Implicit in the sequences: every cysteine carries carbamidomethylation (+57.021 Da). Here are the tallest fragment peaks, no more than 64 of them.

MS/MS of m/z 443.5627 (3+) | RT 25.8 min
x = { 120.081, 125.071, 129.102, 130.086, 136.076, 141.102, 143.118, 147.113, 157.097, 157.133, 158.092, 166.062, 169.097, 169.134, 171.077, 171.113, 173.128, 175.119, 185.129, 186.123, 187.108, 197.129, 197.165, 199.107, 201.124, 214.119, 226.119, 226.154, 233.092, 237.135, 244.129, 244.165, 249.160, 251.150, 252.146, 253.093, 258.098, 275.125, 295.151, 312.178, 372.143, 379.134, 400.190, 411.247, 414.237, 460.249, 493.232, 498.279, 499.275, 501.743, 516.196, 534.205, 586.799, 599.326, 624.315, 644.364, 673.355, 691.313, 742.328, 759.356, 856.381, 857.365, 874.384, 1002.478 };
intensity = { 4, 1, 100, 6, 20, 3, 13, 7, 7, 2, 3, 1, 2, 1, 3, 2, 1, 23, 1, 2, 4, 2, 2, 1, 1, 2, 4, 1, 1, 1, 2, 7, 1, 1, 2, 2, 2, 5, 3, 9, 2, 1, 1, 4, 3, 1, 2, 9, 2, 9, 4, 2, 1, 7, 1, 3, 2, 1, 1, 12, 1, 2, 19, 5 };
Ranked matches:
1. GVGIKDCTSVHR 0.99
PTMs: only the fixed ones
Chemical formula: C54H93N19O18S
Calculated monoisotopic mass: 1327.6667 Da
Precursor mass error: -0.3 ppm
Explained intensity: 70%
Bonds covered: 10 of 11
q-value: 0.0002
From protein: Ribosome maturation factor RimP (rimP, Q73NP4)
Residues: 49-60
Taxon: Treponema denticola
Measured neutral mass: 1327.666 Da
Residues whose order the peaks leave open: G1-V2
Fragment annotation: y1 = 175.119, y2 = 312.178, y3 = 411.247, y4 = 498.279, y5 = 599.326, y6 = 759.356, y7 = 874.384, y8 = 1002.478, y8²⁺ = 501.743, y10²⁺ = 586.799, b2 = 157.097, b3 = 214.119, y1-NH3 = 158.092, y2-NH3 = 295.151, y6-NH3 = 742.328, y7-H2O = 856.381, y7-NH3 = 857.365, y8-NH3²⁺ = 493.232, a2 = 129.102, a3 = 186.123, int. GI-CO = 143.118, int. SV-H2O = 169.097, int. GI = 171.113, int. SV = 187.108, int. VH = 237.135, int. KD = 244.129, int. GIKD = 414.237

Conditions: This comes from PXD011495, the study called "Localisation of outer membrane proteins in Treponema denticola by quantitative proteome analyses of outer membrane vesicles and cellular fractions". Sample from Treponema denticola ATCC 35405. Experimental condition: strain: ATCC 35405. Digest: trypsin. Instrument: Q Exactive.